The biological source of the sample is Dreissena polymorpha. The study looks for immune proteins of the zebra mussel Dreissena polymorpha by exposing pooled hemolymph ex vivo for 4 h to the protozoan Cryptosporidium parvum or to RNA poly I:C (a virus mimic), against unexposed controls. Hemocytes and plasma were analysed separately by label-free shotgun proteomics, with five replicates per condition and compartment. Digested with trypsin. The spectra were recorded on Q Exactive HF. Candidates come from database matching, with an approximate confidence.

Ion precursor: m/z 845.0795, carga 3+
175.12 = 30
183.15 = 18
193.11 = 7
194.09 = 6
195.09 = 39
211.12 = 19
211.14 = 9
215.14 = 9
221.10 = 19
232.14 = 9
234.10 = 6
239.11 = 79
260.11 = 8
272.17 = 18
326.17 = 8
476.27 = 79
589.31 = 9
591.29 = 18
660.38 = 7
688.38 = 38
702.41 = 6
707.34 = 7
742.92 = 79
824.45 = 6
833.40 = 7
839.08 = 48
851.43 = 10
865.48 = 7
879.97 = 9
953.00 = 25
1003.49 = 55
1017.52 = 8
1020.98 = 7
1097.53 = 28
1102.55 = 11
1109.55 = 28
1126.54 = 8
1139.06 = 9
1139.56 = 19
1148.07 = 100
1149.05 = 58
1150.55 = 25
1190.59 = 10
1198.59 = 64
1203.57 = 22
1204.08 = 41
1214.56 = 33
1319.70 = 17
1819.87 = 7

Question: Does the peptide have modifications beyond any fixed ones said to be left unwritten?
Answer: Yes, the peptide is modified: carbamidomethylation on C4.

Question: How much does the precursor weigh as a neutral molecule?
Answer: The m/z less the proton mass (1.00728), all multiplied by 3, is 2532.217 Da.

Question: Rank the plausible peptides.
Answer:
1. HTTC[+57.0215]EFTGDILRVPVSEDMLGR [firm, 99%]

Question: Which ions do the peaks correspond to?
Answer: {"175.12": "y1", "232.14": "y2", "476.27": "y4", "591.29": "y5", "1003.49": "y9", "1102.55": "y10", "742.92": "y13++", "953.00": "y17++", "1017.52": "y18++", "1097.53": "y19++", "1148.07": "y20++", "1198.59": "y21++", "239.11": "b2", "1139.06": "y20-H2O++", "1139.56": "y20-NH3++", "221.10": "b2-H2O", "707.34": "b12-H2O++", "1020.98": "b18-NH3++", "211.12": "a2", "839.08": "parent-H2O+++"}

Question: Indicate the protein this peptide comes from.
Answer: Vacuolar proton pump subunit B (DPMN_165853, A0A9D4EXM6), residues 101 to 122.